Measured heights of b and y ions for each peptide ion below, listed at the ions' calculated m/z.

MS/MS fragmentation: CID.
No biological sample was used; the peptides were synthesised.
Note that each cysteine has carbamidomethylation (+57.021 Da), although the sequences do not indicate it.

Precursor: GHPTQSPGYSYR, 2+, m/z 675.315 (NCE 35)
```
195.088/0.08 (b2)
292.140/0.01 (b3)
338.182/0.01 (y2)
353.169/0.01 (b7^2)
371.680/0.01 (y6^2)
393.188/0.01 (b4)
415.196/0.01 (y7^2)
425.214/0.02 (y3)
463.212/0.01 (b9^2)
479.225/0.01 (y8^2)
521.247/0.04 (b5)
529.749/0.01 (y9^2)
578.275/0.67 (y10^2)
588.259/0.01 (b11^2)
588.278/0.01 (y4)
608.279/0.05 (b6)
645.299/0.01 (y5)
705.331/0.01 (b7)
742.352/0.17 (y6)
762.353/0.01 (b8)
829.384/0.15 (y7)
925.416/0.02 (b9)
957.442/0.08 (y8)
1012.448/0.01 (b10)
1058.490/0.05 (y9)
1155.543/1.00 (y10)
1175.512/0.01 (b11)
```

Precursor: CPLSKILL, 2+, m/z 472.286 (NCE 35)
```
245.186/0.27 (y2)
258.091/0.11 (b2)
287.202/0.01 (y5^2)
293.655/0.01 (b5^2)
343.744/0.04 (y6^2)
350.197/0.05 (b6^2)
358.270/0.04 (y3)
371.175/0.37 (b3)
406.739/1.00 (b7^2)
458.207/0.07 (b4)
486.365/0.12 (y4)
573.397/0.41 (y5)
586.302/0.11 (b5)
686.481/0.30 (y6)
699.386/0.31 (b6)
783.534/0.08 (y7)
812.470/0.38 (b7)
```

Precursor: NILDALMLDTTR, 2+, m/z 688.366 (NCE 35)
```
228.134/0.14 (b2)
276.167/0.08 (y2)
341.218/0.16 (b3)
377.214/0.19 (y3)
456.245/0.11 (b4)
492.241/0.98 (y4)
518.261/0.01 (y9^2)
527.282/0.24 (b5)
574.803/0.13 (y10^2)
605.325/0.74 (y5)
631.345/0.04 (y11^2)
640.366/0.54 (b6)
736.366/0.92 (y6)
771.407/0.37 (b7)
849.450/0.46 (y7)
884.491/0.60 (b8)
920.487/0.24 (y8)
999.518/0.20 (b9)
1035.514/0.62 (y9)
1100.566/0.16 (b10)
1148.598/1.00 (y10)
1201.613/0.05 (b11)
```

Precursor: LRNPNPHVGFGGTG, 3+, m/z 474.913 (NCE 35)
```
177.087/0.05 (y2)
234.108/0.02 (y3)
241.148/0.01 (b4^2)
270.192/0.04 (b2)
291.130/0.01 (y4)
298.169/0.16 (b5^2)
346.696/0.03 (b6^2)
366.177/0.03 (y8^2)
384.235/0.08 (b3)
414.704/0.10 (y9^2)
415.225/0.34 (b7^2)
438.198/0.13 (y5)
464.759/0.25 (b8^2)
481.288/0.01 (b4)
493.270/0.09 (b9^2)
495.220/0.02 (y6)
520.251/0.04 (y11^2)
566.804/0.50 (b10^2)
577.273/0.07 (y12^2)
594.288/0.10 (y7)
595.315/0.97 (b11^2)
595.331/0.97 (b5)
623.826/1.00 (b12^2)
655.323/0.04 (y13^2)
674.349/0.46 (b13^2)
692.384/0.01 (b6)
731.347/0.01 (y8)
828.400/0.03 (y9)
829.443/0.03 (b7)
928.511/0.01 (b8)
```

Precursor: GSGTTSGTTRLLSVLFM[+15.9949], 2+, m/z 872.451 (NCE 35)
```
313.122/0.22 (y2)
404.178/0.01 (b5)
426.206/0.41 (y3)
491.210/0.01 (b6)
510.259/0.01 (b11^2)
525.274/0.06 (y4)
548.231/0.01 (b7)
548.315/0.01 (y9^2)
610.318/0.01 (b13^2)
612.306/0.22 (y5)
627.350/0.01 (y11^2)
649.279/0.02 (b8)
659.852/0.04 (b14^2)
670.866/0.01 (y12^2)
716.394/0.08 (b15^2)
721.390/0.01 (y13^2)
725.390/0.06 (y6)
771.913/0.08 (y14^2)
789.928/0.16 (b16^2)
800.424/0.01 (y15^2)
838.474/0.05 (y7)
843.940/0.04 (y16^2)
906.428/0.06 (b10)
994.575/0.03 (y8)
1019.512/0.08 (b11)
1095.623/0.03 (y9)
1132.596/0.51 (b12)
1196.671/0.01 (y10)
1219.628/0.11 (b13)
1253.692/0.02 (y11)
1318.696/1.00 (b14)
1340.724/0.03 (y12)
1431.780/0.36 (b15)
1441.772/0.01 (y13)
1542.820/0.01 (y14)
1578.849/0.04 (b16)
```

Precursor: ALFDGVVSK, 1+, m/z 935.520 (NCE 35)
```
332.197/0.02 (b3)
333.213/0.26 (y3)
432.282/0.08 (y4)
447.224/0.12 (b4)
489.303/1.00 (y5)
504.245/0.10 (b5)
603.314/0.56 (b6)
604.330/0.26 (y6)
702.382/0.27 (b7)
751.398/0.35 (y7)
789.414/0.15 (b8)
864.483/0.03 (y8)
```

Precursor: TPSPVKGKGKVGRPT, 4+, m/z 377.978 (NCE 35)
```
120.066/0.01 (y1)
187.113/0.01 (y3^2)
199.108/0.04 (b2)
217.118/0.01 (y2)
219.806/0.01 (y6^3)
238.813/0.01 (y7^3)
265.158/0.03 (y5^2)
281.512/0.01 (y8^3)
284.836/0.01 (b9^3)
286.140/0.01 (b3)
300.519/0.03 (y9^3)
305.682/0.01 (b6^2)
327.534/0.02 (b10^3)
334.192/0.01 (b7^2)
343.217/0.01 (y10^3)
360.557/0.02 (b11^3)
373.219/0.01 (y3)
383.193/0.01 (b4)
398.240/0.01 (b8^2)
408.591/0.21 (y12^3)
421.764/0.01 (y8^2)
426.751/0.01 (b9^2)
430.241/0.04 (y4)
431.598/0.06 (b13^3)
437.602/0.52 (y13^3)
450.275/0.11 (y9^2)
463.949/0.15 (b14^3)
469.953/1.00 (y14^3)
482.261/0.01 (b5)
490.798/0.02 (b10^2)
514.322/0.05 (y10^2)
529.309/0.02 (y5)
540.332/0.01 (b11^2)
563.856/0.01 (y11^2)
610.356/0.01 (b6)
612.383/0.07 (y12^2)
646.893/0.01 (b13^2)
655.899/0.01 (y13^2)
657.404/0.01 (y6)
695.420/0.01 (b14^2)
714.426/0.01 (y7)
795.472/0.01 (b8)
842.521/0.01 (y8)
852.494/0.01 (b9)
899.542/0.01 (y9)
```

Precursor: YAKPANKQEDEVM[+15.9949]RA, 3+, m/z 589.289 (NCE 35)
```
182.105/0.01 (b3^2)
235.108/0.13 (b2)
246.156/0.03 (y2)
311.155/0.02 (y5^2)
323.171/0.02 (b6^2)
363.203/0.03 (b3)
393.191/0.09 (y3)
433.190/0.02 (y7^2)
451.248/0.01 (b8^2)
460.255/0.04 (b4)
492.260/0.19 (y4)
497.219/0.12 (y8^2)
561.266/0.21 (y9^2)
573.283/0.50 (b10^2)
621.302/0.26 (y5)
637.804/0.02 (b11^2)
687.338/0.09 (b12^2)
702.333/0.50 (y12^2)
736.329/0.30 (y6)
760.856/0.02 (b13^2)
766.380/1.00 (y13^2)
773.430/0.21 (b7)
838.907/0.04 (b14^2)
865.372/0.23 (y7)
901.489/0.03 (b8)
993.431/0.05 (y8)
1030.532/0.05 (b9)
1145.559/0.01 (b10)
```

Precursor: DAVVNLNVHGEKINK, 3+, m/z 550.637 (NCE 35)
```
187.071/0.11 (b2)
251.671/0.01 (y4^2)
261.156/0.01 (y2)
286.140/0.18 (b3)
316.192/0.01 (y5^2)
374.240/0.01 (y3)
385.208/0.10 (b4)
462.767/0.02 (y8^2)
481.756/0.01 (b9^2)
499.251/0.01 (b5)
502.335/0.01 (y4)
519.788/0.04 (y9^2)
574.788/0.01 (b11^2)
576.330/0.07 (y10^2)
612.335/0.01 (b6)
631.377/0.01 (y5)
633.352/0.41 (y11^2)
638.836/0.01 (b12^2)
682.886/1.00 (y12^2)
688.399/0.02 (y6)
695.378/0.01 (b13^2)
726.378/0.01 (b7)
732.420/0.39 (y13^2)
752.399/0.01 (b14^2)
767.939/0.02 (y14^2)
825.446/0.02 (b8)
825.458/0.02 (y7)
924.526/0.01 (y8)
962.505/0.01 (b9)
1019.527/0.01 (b10)
1038.569/0.01 (y9)
1148.569/0.01 (b11)
1151.653/0.01 (y10)
1276.664/0.01 (b12)
```